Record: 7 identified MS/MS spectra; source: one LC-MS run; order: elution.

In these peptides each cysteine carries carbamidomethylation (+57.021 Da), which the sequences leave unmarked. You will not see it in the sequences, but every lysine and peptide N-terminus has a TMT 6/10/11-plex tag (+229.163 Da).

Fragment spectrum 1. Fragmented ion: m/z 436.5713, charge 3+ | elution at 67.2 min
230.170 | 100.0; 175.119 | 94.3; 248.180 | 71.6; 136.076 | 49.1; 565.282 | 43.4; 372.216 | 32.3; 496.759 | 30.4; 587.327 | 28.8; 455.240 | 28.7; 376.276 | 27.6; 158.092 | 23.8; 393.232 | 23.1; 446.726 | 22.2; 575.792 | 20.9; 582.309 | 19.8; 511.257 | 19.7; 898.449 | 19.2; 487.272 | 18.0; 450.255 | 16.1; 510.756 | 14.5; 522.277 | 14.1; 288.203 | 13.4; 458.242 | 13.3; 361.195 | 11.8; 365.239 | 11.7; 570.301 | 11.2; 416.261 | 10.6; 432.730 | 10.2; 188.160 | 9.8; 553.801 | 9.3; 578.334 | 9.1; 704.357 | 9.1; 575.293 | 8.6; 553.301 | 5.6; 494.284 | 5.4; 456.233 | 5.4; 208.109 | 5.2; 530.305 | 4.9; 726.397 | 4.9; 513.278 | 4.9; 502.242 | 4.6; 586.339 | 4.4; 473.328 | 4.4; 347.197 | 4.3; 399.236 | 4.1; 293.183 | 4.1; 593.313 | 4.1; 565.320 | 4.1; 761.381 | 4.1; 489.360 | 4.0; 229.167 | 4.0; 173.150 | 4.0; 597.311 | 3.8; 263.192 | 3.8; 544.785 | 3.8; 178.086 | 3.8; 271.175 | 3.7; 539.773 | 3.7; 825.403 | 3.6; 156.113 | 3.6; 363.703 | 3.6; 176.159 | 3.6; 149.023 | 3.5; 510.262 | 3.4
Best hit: YGDRGNQLR
Probability correct: 0.99
Matched peaks: 136.076 -> Imm-Y, 158.092 -> y1-NH3, 175.119 -> y1, 230.170 -> cleaved tag, 271.175 -> y2-NH3, 288.203 -> y2, 361.195 -> b4++, 363.703 -> y6-NH3++, 365.239 -> a1, 372.216 -> y6++, 393.232 -> b1, 399.236 -> y3-NH3, 416.261 -> y3, 446.726 -> b6++, 450.255 -> b2, 456.233 -> int(RGNQ), 458.242 -> y8++, 502.242 -> b7-NH3++, 510.756 -> b7++, 513.278 -> y4-NH3, 530.305 -> y4, 565.282 -> b3, 570.301 -> y5-NH3, 587.327 -> y5, 704.357 -> b4-NH3, 726.397 -> y6-NH3, 761.381 -> b5-NH3, 898.449 -> y8-NH3

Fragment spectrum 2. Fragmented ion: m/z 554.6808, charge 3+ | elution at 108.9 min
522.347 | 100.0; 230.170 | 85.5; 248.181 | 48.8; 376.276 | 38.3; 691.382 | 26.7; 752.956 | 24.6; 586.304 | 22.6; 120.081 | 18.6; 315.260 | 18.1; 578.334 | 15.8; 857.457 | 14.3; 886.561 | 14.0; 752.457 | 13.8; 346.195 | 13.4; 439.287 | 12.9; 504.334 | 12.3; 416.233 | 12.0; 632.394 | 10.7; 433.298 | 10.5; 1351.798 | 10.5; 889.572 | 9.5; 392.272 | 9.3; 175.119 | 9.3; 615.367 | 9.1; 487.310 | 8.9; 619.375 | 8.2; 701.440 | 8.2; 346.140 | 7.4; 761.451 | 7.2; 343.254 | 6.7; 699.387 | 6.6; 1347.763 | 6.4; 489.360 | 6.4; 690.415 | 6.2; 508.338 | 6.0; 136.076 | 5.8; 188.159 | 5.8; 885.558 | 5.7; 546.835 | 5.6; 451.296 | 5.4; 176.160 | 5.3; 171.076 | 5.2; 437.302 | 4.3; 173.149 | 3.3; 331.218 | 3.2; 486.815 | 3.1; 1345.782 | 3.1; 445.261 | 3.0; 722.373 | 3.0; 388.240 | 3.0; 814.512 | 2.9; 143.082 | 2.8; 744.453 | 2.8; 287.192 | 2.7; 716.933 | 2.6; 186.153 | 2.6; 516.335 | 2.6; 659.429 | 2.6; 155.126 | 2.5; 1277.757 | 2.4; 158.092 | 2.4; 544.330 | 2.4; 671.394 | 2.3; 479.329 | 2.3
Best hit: TNVKAAWGK
Probability correct: 0.90
Matched peaks: 230.170 -> cleaved tag, 331.218 -> b1, 376.276 -> y1, 433.298 -> y2, 445.261 -> b2, 451.296 -> b4++, 486.815 -> b5++, 516.335 -> a3, 544.330 -> b3, 619.375 -> y3, 690.415 -> y4, 761.451 -> y5

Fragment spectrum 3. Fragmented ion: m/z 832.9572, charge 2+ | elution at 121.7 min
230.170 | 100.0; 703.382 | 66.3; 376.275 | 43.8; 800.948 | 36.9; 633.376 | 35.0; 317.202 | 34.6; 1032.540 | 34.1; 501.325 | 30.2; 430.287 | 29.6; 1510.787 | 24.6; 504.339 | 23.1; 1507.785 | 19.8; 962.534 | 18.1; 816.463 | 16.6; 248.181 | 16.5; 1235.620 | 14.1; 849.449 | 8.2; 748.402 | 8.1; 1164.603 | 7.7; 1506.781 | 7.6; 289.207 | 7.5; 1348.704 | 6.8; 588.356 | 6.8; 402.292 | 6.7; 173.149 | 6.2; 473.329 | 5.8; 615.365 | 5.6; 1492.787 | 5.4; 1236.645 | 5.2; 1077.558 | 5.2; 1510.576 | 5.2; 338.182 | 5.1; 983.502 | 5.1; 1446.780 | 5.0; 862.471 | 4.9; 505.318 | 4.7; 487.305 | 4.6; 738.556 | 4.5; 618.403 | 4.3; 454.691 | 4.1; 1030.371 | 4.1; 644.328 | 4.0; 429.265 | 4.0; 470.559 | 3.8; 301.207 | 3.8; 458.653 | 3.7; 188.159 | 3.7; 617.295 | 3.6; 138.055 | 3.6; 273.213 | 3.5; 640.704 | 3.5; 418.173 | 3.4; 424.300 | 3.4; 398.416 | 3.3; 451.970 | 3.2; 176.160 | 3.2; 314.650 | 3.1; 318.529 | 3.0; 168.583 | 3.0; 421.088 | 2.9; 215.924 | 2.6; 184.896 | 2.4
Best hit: SLASDITDEQK
Probability correct: 0.99
Matched peaks: 230.170 -> cleaved tag, 289.207 -> a1, 317.202 -> b1, 376.275 -> y1, 402.292 -> a2, 430.287 -> b2, 473.329 -> a3, 487.305 -> y2-NH3, 501.325 -> b3, 504.339 -> y2, 588.356 -> b4, 615.365 -> y3-H2O, 633.376 -> y3, 703.382 -> b5, 748.402 -> y4, 816.463 -> b6, 849.449 -> y5, 962.534 -> y6, 1032.540 -> b8, 1077.558 -> y7, 1164.603 -> y8, 1235.620 -> y9, 1348.704 -> y10

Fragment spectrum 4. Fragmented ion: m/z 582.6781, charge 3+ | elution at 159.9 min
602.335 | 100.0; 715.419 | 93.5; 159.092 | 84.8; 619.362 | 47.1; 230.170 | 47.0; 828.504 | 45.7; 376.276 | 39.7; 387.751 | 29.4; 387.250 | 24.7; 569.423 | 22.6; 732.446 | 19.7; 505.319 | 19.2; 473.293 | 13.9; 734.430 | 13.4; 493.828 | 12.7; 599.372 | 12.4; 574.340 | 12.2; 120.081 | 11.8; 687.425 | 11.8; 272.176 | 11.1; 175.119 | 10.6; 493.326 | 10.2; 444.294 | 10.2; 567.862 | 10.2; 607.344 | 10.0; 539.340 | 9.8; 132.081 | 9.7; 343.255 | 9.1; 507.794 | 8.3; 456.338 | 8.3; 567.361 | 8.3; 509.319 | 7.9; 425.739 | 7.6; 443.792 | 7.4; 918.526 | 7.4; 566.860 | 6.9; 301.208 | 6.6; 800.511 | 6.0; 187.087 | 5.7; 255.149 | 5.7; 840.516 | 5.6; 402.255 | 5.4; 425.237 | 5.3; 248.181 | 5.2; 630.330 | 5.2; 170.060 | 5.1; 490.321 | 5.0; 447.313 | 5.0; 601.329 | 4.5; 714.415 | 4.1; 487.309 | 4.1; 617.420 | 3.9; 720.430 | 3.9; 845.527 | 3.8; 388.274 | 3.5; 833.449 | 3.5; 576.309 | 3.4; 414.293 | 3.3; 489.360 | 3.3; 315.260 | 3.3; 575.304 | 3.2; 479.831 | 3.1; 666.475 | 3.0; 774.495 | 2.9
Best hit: ATAELIWLNEK
Probability correct: 0.99
Matched peaks: 159.092 -> Imm-W, 230.170 -> cleaved tag, 301.208 -> b1, 376.276 -> y1, 402.255 -> b2, 473.293 -> b3, 487.309 -> y2-H2O, 505.319 -> y2, 507.794 -> y6-NH3++, 574.340 -> a4, 602.335 -> b4, 619.362 -> y3, 687.425 -> a5, 714.415 -> y10-H2O++, 715.419 -> b5, 732.446 -> y4, 800.511 -> a6, 828.504 -> b6, 918.526 -> y5

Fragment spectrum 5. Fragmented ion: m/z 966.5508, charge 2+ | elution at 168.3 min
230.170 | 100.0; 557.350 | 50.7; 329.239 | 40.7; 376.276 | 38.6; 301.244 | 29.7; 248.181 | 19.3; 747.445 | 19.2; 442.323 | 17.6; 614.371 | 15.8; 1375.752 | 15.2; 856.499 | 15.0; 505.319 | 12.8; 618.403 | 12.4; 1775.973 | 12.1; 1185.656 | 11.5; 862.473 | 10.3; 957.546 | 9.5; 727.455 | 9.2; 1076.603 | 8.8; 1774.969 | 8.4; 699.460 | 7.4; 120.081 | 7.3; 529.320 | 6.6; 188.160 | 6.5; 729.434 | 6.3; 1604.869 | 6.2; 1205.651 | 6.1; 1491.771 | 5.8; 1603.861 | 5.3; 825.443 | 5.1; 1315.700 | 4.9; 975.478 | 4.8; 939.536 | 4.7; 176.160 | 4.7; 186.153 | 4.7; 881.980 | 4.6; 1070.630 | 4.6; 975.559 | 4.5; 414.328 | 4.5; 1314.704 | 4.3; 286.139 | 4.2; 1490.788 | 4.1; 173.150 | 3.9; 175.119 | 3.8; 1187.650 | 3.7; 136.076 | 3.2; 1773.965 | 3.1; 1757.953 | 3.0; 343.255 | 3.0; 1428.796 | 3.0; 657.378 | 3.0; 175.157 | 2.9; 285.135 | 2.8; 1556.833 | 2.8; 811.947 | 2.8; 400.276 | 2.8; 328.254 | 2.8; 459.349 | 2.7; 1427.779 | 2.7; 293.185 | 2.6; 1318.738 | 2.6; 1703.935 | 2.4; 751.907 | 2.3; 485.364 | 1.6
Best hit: VIDGLETLDELEK
Probability correct: 0.99
Matched peaks: 230.170 -> cleaved tag, 286.139 -> int(IDG), 301.244 -> a1, 329.239 -> b1, 376.276 -> y1, 414.328 -> a2, 442.323 -> b2, 505.319 -> y2, 557.350 -> b3, 614.371 -> b4, 618.403 -> y3, 699.460 -> a5, 727.455 -> b5, 729.434 -> y4-H2O, 747.445 -> y4, 856.499 -> b6, 862.473 -> y5, 939.536 -> b7-H2O, 957.546 -> b7, 975.559 -> y6, 1070.630 -> b8, 1076.603 -> y7, 1185.656 -> b9, 1205.651 -> y8, 1314.704 -> b10, 1315.700 -> b10 iso1, 1318.738 -> y9, 1375.752 -> y10, 1427.779 -> b11, 1490.788 -> y11, 1556.833 -> b12, 1603.861 -> y12, 1604.869 -> y12 iso1

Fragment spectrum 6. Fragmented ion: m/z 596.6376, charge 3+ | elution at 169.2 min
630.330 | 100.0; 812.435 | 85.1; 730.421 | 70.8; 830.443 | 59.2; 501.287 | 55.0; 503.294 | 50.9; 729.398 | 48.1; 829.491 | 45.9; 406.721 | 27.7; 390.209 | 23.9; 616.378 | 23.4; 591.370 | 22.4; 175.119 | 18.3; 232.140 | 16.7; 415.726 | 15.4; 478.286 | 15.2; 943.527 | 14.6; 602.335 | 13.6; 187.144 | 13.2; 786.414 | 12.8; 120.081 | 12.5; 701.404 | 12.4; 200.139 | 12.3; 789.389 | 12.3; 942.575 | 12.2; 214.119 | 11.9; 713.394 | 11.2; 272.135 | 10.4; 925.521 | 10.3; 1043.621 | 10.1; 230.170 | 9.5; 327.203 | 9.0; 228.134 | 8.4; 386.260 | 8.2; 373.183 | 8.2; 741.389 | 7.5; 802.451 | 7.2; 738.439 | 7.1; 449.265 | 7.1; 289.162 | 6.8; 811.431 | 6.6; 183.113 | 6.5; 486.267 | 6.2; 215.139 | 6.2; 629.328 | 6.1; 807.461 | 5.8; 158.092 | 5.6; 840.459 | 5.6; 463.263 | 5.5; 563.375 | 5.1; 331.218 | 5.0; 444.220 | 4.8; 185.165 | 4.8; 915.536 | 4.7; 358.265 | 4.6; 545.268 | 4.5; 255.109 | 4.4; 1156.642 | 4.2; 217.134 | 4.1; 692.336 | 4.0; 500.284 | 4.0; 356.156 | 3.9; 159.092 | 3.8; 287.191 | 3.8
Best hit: TFLFCTPFTPDGR
Probability correct: 0.90
Matched peaks: 120.081 -> Imm-F, 158.092 -> y1-NH3, 175.119 -> y1, 230.170 -> cleaved tag, 232.140 -> y2, 331.218 -> b1, 444.220 -> y4, 478.286 -> b2, 545.268 -> y5, 563.375 -> a3, 591.370 -> b3, 692.336 -> y6, 738.439 -> b4, 789.389 -> y7

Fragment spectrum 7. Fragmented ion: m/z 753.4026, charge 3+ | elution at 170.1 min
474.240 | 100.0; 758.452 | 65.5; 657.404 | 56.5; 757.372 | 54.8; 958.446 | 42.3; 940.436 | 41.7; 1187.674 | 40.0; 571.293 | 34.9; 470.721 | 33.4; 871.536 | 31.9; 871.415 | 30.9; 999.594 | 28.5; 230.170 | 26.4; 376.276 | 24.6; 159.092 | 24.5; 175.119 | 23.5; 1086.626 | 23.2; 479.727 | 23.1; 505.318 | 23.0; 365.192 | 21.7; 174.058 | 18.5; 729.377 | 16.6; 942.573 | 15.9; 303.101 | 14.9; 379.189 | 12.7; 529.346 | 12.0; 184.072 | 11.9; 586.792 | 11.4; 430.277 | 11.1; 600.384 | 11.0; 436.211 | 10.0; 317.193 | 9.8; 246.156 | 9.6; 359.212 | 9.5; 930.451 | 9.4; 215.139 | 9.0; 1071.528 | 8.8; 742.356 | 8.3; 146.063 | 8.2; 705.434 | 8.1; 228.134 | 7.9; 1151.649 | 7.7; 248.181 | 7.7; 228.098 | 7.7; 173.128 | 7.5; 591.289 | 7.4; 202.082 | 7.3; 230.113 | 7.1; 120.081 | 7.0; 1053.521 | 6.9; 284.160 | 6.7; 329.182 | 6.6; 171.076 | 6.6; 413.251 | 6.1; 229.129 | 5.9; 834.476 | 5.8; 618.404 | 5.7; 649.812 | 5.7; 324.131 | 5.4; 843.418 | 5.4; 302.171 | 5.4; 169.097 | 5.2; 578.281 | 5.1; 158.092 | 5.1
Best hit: EDPWNSITSGALTGAVLAAR
Probability correct: 0.99
Matched peaks: 158.092 -> y1-NH3, 159.092 -> Imm-W, 175.119 -> y1, 184.072 -> int(NS-H2O), 202.082 -> int(NS), 215.139 -> int(IT), 228.134 -> int(GAV), 229.129 -> y2-NH3, 230.113 -> int(TGA), 230.170 -> cleaved tag, 246.156 -> y2, 284.160 -> int(SIT-H2O), 302.171 -> int(SIT), 317.193 -> y3, 329.182 -> int(SGAL), 359.212 -> b1, 413.251 -> y4-NH3, 430.277 -> y4, 474.240 -> b2, 529.346 -> y5, 571.293 -> b3, 600.384 -> y6, 657.404 -> y7, 729.377 -> a4, 757.372 -> b4, 758.452 -> y8, 843.418 -> a5, 871.415 -> b5, 871.536 -> y9, 930.451 -> a6, 940.436 -> b6-H2O, 942.573 -> y10, 958.446 -> b6, 999.594 -> y11, 1053.521 -> b7-H2O, 1071.528 -> b7, 1086.626 -> y12, 1187.674 -> y13

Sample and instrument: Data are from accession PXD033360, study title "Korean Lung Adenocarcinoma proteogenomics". Origin (species): Homo sapiens. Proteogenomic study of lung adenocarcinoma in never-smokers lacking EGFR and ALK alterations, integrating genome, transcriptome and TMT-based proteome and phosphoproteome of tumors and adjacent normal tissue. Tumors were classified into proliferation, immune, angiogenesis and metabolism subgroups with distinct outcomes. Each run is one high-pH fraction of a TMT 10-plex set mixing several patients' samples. Conditions of this sample: material: lung tissue; clinical group: never-smoker lung adenocarcinoma without EGFR or ALK alteration; extract: tryptic peptides, high-pH reversed-phase fraction, global proteome; fraction: 3. Protein cleavage by trypsin. Mass spectrometer: Q Exactive. Fragmentation method: HCD.